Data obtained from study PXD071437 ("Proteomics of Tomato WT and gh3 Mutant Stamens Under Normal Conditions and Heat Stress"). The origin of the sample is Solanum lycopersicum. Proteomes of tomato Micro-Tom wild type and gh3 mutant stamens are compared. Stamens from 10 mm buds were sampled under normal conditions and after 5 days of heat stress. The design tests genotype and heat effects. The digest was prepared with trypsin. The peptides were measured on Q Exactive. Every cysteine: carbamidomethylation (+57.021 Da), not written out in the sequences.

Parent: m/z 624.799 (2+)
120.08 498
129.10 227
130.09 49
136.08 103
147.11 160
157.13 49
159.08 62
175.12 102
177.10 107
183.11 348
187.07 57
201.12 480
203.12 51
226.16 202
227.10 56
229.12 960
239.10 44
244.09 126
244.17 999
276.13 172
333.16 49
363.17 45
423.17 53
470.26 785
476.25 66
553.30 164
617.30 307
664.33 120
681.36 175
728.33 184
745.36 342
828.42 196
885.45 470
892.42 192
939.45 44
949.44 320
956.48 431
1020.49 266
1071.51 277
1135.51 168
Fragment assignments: F immonium 120.08, y(1)-H2O 129.10, y(1)-NH3 130.09, y(1) 147.11, internal DA-CO 159.08, internal DA 187.07, a(2) 201.12, y(2)-H2O 226.16, internal PE 227.10, b(2) 229.12, internal DAG 244.09, y(2) 244.17, internal FQ 276.13, internal GFQ 333.16, internal FQM[Oxidation] 423.17, y(4) 470.26, y(5)-CH4SO 553.30, y(5) 617.30, y(6)-CH4SO 681.36, y(6)-NH3 728.33, y(6) 745.36, y(7)-CH4SO 828.42, y(8)-CH4SO 885.45, y(7) 892.42, y(8) 949.44, y(9)-CH4SO 956.48, y(9) 1020.49, y(10)-CH4SO 1071.51, y(10) 1135.51
Candidate sequences: {"LDAGFQM[Oxidation]PEPK": "99%"}
Modified residues: oxidation on M7; Chemical formula: C55H85N13O18S; Monoisotopic mass: 1247.5856 Da; Backbone bonds with an ion: 9 of 10; Source protein: Cupin type-1 domain-containing protein (LOC101264181, A0A3Q7JQU3); Position in protein: 171-181